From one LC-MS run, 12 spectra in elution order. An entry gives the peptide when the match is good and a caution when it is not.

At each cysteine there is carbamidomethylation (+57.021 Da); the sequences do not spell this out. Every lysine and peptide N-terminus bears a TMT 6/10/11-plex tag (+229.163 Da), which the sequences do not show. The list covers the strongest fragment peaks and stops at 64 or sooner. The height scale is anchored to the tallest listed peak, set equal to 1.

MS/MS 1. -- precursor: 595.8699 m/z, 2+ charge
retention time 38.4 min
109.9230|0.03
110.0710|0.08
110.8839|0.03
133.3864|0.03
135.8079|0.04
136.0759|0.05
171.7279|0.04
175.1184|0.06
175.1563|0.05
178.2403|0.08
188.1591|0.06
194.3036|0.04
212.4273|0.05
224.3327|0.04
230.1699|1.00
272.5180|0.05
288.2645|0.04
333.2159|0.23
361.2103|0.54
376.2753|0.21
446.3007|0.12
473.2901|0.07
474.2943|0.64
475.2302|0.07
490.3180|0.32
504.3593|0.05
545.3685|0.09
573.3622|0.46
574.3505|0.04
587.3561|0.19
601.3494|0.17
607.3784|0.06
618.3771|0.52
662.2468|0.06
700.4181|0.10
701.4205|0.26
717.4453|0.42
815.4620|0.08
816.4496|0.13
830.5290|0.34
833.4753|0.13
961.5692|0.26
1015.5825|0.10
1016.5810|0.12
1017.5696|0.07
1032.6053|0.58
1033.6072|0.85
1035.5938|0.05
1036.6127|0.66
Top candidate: unassigned

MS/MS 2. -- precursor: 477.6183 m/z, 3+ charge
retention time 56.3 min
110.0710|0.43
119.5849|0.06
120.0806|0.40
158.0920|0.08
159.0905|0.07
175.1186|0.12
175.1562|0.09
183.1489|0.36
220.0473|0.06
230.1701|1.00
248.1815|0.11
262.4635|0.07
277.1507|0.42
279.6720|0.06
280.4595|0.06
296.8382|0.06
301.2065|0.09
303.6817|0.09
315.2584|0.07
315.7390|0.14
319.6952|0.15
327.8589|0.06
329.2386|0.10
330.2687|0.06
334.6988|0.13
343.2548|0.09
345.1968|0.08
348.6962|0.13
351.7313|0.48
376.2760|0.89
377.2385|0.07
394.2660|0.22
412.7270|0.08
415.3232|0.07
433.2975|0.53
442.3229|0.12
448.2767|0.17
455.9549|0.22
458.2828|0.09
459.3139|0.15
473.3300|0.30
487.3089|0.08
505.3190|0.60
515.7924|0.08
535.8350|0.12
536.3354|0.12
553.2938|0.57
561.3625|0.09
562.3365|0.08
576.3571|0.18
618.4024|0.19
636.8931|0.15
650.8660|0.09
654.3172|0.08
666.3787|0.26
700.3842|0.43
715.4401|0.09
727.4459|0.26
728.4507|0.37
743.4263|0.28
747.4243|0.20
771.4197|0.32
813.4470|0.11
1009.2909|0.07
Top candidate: HADIFLEK - 75%; alternatively another sequence or form - 25%
Fragment assignments: 376.2760 -> y1, 505.3190 -> y2, 618.4024 -> y3, 553.2938 -> b3, 277.1507 -> b3++, 666.3787 -> b4, 813.4470 -> b5, 487.3089 -> y2-H2O, 110.0710 -> imm(H), 120.0806 -> imm(F), 230.1701 -> tag ion

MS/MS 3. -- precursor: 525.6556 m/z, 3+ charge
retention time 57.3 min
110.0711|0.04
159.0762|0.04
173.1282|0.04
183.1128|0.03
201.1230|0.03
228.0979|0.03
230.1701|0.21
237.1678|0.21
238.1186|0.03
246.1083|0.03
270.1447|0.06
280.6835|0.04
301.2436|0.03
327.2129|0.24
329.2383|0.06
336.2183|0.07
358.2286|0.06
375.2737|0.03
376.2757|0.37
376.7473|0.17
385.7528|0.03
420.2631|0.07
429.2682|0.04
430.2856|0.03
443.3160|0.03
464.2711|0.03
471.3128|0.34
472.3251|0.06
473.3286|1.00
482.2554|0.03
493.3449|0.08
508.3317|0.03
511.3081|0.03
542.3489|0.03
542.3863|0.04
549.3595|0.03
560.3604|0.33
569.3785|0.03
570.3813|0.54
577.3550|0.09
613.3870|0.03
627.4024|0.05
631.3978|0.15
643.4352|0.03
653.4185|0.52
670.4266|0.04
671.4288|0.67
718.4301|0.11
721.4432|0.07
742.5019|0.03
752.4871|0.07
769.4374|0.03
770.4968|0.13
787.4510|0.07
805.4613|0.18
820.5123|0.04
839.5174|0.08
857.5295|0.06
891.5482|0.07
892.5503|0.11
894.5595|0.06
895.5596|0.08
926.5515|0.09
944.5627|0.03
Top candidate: unknown

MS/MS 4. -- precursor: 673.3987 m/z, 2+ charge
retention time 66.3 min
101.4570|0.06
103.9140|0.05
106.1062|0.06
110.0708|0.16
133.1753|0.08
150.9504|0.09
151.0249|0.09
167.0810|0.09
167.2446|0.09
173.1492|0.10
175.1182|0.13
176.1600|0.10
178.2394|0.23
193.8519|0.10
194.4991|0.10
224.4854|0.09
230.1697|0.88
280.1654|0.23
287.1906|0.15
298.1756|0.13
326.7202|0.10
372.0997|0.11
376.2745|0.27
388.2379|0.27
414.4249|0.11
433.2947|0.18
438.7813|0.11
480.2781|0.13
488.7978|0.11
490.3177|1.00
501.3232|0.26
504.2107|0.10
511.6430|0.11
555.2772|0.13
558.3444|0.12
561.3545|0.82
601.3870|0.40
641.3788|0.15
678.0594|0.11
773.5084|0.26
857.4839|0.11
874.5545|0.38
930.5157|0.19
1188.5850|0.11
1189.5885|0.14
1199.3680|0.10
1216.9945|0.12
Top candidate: unknown

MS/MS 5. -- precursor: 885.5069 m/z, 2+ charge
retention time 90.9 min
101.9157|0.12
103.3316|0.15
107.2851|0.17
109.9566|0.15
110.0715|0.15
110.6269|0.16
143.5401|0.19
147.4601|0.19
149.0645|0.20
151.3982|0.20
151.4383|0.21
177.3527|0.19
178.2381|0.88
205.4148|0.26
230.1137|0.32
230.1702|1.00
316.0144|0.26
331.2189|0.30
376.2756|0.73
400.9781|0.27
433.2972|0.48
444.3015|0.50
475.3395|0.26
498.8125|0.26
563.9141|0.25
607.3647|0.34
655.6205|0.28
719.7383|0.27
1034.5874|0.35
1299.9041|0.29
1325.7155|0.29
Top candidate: unassigned

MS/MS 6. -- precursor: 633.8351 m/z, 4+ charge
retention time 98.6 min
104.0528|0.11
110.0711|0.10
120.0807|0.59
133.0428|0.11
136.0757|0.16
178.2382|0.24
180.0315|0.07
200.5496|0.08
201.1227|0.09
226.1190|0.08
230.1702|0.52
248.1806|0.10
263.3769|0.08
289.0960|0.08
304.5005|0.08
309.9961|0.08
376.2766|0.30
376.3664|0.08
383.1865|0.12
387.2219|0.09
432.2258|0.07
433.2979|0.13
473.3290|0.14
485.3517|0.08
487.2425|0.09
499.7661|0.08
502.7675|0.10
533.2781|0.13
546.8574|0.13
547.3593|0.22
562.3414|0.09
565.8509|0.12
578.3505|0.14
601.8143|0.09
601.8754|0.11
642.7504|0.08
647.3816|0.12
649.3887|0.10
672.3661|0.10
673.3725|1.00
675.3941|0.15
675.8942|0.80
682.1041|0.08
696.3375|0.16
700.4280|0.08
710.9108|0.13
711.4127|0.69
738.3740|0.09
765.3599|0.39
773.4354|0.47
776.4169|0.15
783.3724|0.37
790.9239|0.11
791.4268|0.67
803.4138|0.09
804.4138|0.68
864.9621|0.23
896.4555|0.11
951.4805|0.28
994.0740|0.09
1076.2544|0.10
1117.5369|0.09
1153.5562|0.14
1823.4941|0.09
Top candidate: ITDNMFCAGYKPNEGK - 99%
Calculated monoisotopic mass: 2531.3121 Da; From protein: Prothrombin (F2, A0ABI7XSQ2); Protein positions: 544-559; Taxon: Felis catus; Stretches of unproven order: I1-N4, P12-N13
Fragment assignments: 376.2766 -> y1, 433.2979 -> y2, 562.3414 -> y3, 773.4354 -> y5, 387.2219 -> y5++, 565.8509 -> y6++, 647.3816 -> y7++, 675.8942 -> y8++, 711.4127 -> y9++, 791.4268 -> y10++, 864.9621 -> y11++, 673.3725 -> b4, 804.4138 -> b5, 951.4805 -> b6, 776.4169 -> a5, 289.0960 -> internal CAG, 578.3505 -> internal GYK, 649.3887 -> internal AGYK, 104.0528 -> imm(M), 120.0807 -> imm(F), 133.0428 -> imm(C(cam)), 136.0757 -> imm(Y), 230.1702 -> tag ion

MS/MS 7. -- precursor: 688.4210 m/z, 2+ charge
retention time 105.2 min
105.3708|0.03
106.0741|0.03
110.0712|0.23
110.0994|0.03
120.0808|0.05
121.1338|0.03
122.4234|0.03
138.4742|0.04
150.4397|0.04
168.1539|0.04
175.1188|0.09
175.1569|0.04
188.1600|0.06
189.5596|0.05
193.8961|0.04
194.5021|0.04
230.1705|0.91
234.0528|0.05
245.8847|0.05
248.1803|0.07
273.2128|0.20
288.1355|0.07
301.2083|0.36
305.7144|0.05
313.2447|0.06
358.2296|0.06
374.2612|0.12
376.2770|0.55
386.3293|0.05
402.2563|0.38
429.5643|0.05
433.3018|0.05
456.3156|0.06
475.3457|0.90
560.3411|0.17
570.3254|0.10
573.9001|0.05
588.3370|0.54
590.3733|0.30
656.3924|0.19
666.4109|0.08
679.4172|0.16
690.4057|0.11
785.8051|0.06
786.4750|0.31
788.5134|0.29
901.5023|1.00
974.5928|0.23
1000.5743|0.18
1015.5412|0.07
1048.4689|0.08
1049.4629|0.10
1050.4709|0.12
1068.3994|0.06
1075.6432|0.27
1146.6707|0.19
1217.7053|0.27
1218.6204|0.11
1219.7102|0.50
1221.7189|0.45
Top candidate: no confident match

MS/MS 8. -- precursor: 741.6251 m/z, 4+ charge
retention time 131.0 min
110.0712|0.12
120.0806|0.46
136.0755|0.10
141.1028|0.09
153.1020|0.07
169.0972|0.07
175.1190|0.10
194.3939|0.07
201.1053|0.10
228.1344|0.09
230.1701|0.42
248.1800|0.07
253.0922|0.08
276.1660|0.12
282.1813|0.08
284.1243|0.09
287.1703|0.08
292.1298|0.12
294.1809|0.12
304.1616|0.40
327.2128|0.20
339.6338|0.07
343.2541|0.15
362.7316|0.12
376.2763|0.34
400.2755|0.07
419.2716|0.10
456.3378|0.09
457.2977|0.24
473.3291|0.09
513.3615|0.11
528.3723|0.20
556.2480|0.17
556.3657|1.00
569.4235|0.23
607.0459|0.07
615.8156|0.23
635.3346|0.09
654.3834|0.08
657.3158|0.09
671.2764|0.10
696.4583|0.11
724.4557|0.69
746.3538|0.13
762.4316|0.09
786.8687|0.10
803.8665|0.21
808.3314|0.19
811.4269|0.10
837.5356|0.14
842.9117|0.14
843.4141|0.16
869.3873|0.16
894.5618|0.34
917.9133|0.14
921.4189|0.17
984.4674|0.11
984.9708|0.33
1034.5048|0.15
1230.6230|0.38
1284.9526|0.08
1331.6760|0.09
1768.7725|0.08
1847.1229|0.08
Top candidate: unassigned

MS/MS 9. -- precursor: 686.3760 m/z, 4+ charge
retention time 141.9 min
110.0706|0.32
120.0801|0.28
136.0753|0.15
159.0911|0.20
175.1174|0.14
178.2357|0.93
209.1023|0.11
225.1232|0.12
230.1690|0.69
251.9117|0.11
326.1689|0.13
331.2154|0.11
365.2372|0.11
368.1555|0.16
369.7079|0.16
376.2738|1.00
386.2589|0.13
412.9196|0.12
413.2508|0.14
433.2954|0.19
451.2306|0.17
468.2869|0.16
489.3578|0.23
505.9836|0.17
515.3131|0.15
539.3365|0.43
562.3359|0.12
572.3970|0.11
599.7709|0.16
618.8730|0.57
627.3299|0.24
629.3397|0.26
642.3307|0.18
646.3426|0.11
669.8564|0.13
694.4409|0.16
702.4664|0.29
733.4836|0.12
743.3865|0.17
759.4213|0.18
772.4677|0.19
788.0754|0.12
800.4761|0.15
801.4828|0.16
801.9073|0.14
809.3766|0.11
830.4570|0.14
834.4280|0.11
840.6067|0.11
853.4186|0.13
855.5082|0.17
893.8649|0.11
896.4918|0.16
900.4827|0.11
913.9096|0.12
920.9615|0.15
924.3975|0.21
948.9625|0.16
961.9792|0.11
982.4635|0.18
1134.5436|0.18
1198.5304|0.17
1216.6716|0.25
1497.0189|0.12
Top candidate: none found

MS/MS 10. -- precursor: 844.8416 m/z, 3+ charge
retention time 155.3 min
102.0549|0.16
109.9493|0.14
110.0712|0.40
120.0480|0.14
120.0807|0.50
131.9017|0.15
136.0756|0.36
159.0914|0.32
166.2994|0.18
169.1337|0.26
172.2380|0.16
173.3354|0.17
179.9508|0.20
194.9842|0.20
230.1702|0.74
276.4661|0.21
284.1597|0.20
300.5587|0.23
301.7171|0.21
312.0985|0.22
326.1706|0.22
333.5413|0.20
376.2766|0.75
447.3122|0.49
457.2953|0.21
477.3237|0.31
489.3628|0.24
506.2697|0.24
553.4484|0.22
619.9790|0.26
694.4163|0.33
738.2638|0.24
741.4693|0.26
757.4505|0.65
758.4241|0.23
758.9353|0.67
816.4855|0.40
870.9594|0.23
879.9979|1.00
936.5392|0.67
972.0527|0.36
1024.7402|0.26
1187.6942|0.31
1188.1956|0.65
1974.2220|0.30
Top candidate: SEIQTLKEEIELALTK - 90%
Calculated monoisotopic mass: 2531.5031 Da; From protein: RING-type E3 ubiquitin transferase (TRIM25, K7ZPW2); Protein positions: 288-303; Taxon: Felis catus; Stretches of unproven order: S1-E8, I10-E11
Fragment assignments: 376.2766 -> y1, 477.3237 -> y2, 694.4163 -> b8++, 758.9353 -> b9++, 879.9979 -> b11++, 936.5392 -> b12++, 972.0527 -> b13++, 102.0549 -> imm(E), 230.1702 -> tag ion

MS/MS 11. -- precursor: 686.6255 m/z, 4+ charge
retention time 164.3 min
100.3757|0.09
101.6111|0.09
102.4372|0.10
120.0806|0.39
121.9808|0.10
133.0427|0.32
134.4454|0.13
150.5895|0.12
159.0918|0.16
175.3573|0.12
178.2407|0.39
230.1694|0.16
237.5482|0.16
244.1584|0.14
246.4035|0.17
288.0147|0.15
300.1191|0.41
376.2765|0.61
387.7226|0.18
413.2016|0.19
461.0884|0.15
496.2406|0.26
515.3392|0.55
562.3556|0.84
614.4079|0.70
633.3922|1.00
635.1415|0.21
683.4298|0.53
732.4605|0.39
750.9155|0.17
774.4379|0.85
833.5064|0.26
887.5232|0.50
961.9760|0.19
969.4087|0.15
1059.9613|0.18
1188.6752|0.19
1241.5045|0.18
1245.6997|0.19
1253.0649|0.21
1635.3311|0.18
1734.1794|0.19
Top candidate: ATLVCTITDFYPGVVTVDWK - 85%; alternatively another sequence or form - 15%
Calculated monoisotopic mass: 2742.4708 Da; Stretches of unproven order: A1-L3, T6-D18
Fragment assignments: 376.2765 -> y1, 562.3556 -> y2, 515.3392 -> b3, 614.4079 -> b4, 774.4379 -> b5, 120.0806 -> imm(F), 133.0427 -> imm(C(cam)), 159.0918 -> imm(W), 230.1694 -> tag ion

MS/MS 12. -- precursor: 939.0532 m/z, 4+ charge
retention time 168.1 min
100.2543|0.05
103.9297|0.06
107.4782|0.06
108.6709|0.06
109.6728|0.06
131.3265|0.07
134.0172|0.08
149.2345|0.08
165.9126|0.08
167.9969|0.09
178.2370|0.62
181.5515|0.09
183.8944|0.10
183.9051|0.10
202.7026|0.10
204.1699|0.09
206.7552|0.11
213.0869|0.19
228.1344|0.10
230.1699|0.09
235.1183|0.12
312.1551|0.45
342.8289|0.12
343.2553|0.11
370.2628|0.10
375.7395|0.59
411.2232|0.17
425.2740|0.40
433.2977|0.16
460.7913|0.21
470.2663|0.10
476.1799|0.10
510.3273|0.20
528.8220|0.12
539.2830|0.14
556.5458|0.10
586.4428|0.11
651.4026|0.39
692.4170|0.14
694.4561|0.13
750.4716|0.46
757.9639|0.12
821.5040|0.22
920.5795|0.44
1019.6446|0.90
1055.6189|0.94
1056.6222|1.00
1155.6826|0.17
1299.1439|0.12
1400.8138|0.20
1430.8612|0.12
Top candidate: unassigned

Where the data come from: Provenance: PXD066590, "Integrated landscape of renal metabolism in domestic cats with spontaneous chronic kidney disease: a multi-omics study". The sample originates from Felis catus. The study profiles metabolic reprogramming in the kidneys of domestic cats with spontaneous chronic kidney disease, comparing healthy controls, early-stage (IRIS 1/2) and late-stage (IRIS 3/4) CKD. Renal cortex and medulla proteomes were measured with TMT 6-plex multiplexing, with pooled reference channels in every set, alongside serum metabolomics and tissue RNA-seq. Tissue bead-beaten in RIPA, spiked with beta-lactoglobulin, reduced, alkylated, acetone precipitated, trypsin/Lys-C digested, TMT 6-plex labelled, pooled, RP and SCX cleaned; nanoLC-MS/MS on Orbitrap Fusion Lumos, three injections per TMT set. Experimental condition: material: kidney medulla. Proteolysis was carried out with trypsin. Measurements were performed with Orbitrap Fusion Lumos as the instrument.